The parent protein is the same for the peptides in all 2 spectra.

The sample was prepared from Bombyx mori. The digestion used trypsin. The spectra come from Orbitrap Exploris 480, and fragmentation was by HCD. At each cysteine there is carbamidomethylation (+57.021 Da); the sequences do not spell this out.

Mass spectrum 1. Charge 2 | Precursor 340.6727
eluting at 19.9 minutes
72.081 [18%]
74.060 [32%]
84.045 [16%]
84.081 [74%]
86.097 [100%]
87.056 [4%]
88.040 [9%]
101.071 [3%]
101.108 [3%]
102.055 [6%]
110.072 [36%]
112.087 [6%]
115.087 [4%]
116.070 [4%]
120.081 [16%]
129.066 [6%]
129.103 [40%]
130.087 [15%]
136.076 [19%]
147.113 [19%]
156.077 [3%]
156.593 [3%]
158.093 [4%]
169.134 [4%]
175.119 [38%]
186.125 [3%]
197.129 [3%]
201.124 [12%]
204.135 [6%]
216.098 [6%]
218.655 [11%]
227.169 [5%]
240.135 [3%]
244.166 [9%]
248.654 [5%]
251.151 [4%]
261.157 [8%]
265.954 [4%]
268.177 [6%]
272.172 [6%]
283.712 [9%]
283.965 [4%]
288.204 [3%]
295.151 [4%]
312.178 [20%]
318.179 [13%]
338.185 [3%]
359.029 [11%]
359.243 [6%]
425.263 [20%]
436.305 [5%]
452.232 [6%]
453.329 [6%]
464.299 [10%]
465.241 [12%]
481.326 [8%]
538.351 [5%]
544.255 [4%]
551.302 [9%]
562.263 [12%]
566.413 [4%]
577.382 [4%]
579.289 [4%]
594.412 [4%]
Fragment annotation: 147.11 = y1 +K; 204.14 = y2 +G; 261.16 = y3 +G; 318.18 = y4 +G; 579.29 = y6 +NF; 216.10 = b2 +TN; 129.10 = y1-H2O; 130.09 = y1-NH3; 186.13 = y2-H2O; 562.26 = y6-NH3; 74.06 = a1; 84.08 = immonium K-NH3; 87.06 = immonium N; 101.11 = immonium K; 120.08 = immonium F
Plausible peptides:
1) TNFGGGK	very strong, 99%
Probably co-isolated: KRPVIIHR [z=3] - 175.12 = y1; 312.18 = y2; 425.26 = y3; 481.33 = b4; 538.35 = y4; 594.41 = b5

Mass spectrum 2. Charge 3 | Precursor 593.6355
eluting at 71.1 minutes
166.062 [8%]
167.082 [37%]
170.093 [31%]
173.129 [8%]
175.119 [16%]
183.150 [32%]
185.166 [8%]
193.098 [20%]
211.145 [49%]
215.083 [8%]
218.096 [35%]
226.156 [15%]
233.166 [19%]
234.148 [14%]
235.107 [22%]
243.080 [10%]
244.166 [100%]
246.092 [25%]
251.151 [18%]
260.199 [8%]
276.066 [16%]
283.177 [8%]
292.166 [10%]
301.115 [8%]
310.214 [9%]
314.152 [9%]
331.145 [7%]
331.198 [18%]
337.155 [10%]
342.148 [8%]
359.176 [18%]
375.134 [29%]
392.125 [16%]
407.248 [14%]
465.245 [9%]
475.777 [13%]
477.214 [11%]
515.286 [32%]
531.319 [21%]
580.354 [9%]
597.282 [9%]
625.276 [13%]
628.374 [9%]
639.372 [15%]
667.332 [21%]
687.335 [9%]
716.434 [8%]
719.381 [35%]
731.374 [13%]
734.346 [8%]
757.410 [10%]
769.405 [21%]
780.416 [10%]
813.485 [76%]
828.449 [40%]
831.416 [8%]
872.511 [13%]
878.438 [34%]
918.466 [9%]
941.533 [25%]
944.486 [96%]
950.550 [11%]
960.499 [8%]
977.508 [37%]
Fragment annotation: 234.15 = y2 +SK; 531.32 = y5 +PTV; 716.43 = y7 +GK; 813.49 = y8 +P; 407.25 = y8^2+; 950.55 = y9 +H; 475.78 = y9^2+; 639.37 = y12^2+ +DVL; 719.38 = y13^2+ +C; 243.08 = b2 +[-17.0265]-QM; 342.15 = b3 +V; 215.08 = a2; 314.15 = a3
Plausible peptides:
1) [-17.0265]-QMVCDVLHPGKPTVSK	very strong, 99%
Probably co-isolated: NMIAELPSPSK [z=2] - 246.09 = b2; 331.20 = y3; 359.18 = b3; 515.29 = y5; 628.37 = y6; 757.41 = y7; 828.45 = y8; 941.53 = y9

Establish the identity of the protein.
40S ribosomal protein S24 (RpS24, Q6PUF7).

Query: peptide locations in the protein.
QMVCDVLHPGKPTVSK (23-38), TNFGGGK (63-69).

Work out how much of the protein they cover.
Together they cover 23 out of 132 residues (17%).